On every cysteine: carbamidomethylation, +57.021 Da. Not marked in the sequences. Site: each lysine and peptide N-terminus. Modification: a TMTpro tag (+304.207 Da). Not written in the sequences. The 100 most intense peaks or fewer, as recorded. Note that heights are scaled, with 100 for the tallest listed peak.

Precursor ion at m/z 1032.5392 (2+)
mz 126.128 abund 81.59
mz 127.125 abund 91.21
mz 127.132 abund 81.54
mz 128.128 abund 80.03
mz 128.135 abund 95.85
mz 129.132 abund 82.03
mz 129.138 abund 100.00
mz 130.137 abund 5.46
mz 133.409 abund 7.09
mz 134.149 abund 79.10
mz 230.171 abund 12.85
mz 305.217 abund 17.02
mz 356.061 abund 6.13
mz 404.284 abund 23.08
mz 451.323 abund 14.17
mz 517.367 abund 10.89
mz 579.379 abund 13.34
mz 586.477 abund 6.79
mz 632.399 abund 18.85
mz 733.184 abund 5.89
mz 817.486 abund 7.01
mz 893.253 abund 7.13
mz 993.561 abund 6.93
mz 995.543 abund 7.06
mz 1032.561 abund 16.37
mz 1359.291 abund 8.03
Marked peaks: y1 = 451.323; y2 = 579.379; b1 = 404.284; b2 = 517.367; b3 = 632.399; b5 = 817.486; whole tag = 305.217; tag reporter = 126.128; tag reporter = 127.125; tag reporter = 127.132; tag reporter = 128.128; tag reporter = 128.135; tag reporter = 129.132; tag reporter = 129.138; tag reporter = 130.137; tag reporter = 134.149
Proposed peptide: VLDANTCDYEQK
Posterior probability: 99%
PTMs: only the fixed ones
Molecular formula: C76[13C]14H144N18[15N]4O30S
Calculated monoisotopic mass: 2063.0491 Da
Precursor error: +7.2 ppm
Matched intensity: 90%
Bonds covered: 6 of 11
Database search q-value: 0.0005
From protein: Serine/threonine-protein kinase MARK1 (Mark1, Q8VHJ5)
Taxon: Mus musculus

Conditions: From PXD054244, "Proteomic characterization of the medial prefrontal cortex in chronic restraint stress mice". Organism: Mus musculus. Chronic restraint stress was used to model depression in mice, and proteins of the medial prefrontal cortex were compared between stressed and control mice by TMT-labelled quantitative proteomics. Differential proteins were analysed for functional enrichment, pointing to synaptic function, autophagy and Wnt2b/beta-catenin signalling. Sample conditions: material: medial prefrontal cortex. Digestion: trypsin. Data were collected on Orbitrap Fusion Lumos.